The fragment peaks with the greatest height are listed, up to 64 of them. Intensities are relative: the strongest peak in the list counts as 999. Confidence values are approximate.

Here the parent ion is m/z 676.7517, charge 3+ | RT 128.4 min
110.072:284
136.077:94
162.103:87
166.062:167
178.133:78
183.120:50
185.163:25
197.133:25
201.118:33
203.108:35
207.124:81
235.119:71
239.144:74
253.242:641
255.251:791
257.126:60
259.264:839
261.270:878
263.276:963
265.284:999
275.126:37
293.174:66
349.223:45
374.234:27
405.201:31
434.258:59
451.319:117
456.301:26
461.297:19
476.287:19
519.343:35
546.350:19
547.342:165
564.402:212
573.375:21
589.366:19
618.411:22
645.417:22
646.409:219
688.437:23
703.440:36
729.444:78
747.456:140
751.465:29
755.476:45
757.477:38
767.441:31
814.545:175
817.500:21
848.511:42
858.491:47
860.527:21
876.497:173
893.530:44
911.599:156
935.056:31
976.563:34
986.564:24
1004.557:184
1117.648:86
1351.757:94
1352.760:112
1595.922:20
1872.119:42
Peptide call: (tmtpro)-ELVTEQLPHLLK(tmtpro) 99%
Mods: a TMTpro tag on the N-terminus and a TMTpro tag on K12
Precursor error: +2.8 ppm
Ion assignments:
| m/z | ion |
|---|---|
| 451.319 | y1 |
| 564.402 | y2 |
| 814.545 | y4 |
| 911.599 | y5 |
| 456.301 | y5^2 |
| 434.258 | b1 |
| 547.342 | b2 |
| 646.409 | b3 |
| 747.456 | b4 |
| 876.497 | b5 |
| 1004.557 | b6 |
| 1117.648 | b7 |
| 1351.757 | b9 |
| 729.444 | b4-H2O |
| 858.491 | b5-H2O |
| 519.343 | a2 |
| 618.411 | a3 |
| 976.563 | a6 |
| 110.072 | imm. H |
| 1352.760 | b9 13C |

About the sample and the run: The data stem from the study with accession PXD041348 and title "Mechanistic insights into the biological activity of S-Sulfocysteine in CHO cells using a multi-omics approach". The sample was prepared from Cricetulus griseus. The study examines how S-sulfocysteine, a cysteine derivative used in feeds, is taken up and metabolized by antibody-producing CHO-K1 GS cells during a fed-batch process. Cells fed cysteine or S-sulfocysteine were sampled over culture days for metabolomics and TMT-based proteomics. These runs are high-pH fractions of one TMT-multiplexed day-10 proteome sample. Sample details: run type: fraction series; strain: CHO-K1 GS; material: cells; extract: tryptic peptides, high pH reversed-phase fraction; fraction: fraction 3. Protein cleavage by trypsin. Mass spectrometer used: timsTOF Pro.